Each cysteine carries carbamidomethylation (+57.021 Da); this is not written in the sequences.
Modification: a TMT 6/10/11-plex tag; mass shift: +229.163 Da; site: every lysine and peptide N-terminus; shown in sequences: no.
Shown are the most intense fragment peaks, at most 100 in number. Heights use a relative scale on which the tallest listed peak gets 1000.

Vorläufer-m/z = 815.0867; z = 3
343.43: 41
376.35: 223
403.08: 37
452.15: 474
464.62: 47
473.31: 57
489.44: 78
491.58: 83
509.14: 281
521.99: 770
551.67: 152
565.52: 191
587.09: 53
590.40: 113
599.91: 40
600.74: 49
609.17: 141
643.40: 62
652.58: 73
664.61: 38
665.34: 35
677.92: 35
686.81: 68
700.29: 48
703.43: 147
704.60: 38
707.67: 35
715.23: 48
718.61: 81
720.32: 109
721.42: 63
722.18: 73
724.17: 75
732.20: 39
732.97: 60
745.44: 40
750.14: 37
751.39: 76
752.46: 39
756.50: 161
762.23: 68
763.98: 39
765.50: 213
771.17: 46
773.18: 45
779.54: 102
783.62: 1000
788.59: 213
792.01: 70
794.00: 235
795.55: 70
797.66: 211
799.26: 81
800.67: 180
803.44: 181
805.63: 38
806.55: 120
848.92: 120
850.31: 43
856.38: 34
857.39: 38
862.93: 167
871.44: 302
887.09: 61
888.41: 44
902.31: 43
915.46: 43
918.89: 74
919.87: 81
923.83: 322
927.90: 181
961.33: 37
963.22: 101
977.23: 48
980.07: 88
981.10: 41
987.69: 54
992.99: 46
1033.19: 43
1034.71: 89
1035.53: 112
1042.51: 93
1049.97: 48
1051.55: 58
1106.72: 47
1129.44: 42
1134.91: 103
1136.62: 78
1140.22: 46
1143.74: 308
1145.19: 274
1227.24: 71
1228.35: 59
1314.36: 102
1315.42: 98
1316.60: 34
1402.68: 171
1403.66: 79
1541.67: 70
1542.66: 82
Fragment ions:
ion	m/z
y6	720.32
y11	1314.36
y13 +NI	1541.67
b4^2	452.15
b5^2 +N	509.14
b6^2 +I	565.52
b7^2 +S	609.17
b8^2 +S	652.58
b11^2 +CME	862.93
b13^2 +NF	992.99
b14^2 +N	1049.97
b15^2 +L	1106.72
b16^2 +G	1134.91
y6-NH3	703.43
b12^2 or y16-H2O^2	919.87
y6-NH3 13C	704.60
y6 13C	721.42
y11 13C	1315.42
y13 13C	1542.66
Suggested sequence: KVTDNISSCMENFNLGR
Confidence in the match: 99%
Theoretical neutral mass: 2442.2401 Da; Bonds covered: 10 of 16; From protein: tRNA (32-2'-O)-methyltransferase regulator THADA (THADA, Q6YHU6); Residues: 136-152; Neutral mass: 2442.238 Da; Residues whose order the peaks leave open: K1-D4, C9-E11, N12-F13

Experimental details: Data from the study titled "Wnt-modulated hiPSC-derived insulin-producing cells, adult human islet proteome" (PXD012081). In terms of species, the sample is from Homo sapiens. Experimental condition: run type: fraction series; material: hiPSC-derived pancreatic endocrine cells and adult pancreatic islets (mixed in TMT pool); extract: basic pH reversed-phase peptide fraction. The digestion used trypsin. Instrument: Orbitrap Fusion; fragmentation: CID. Fragment m/z values are accurate only to about 0.5.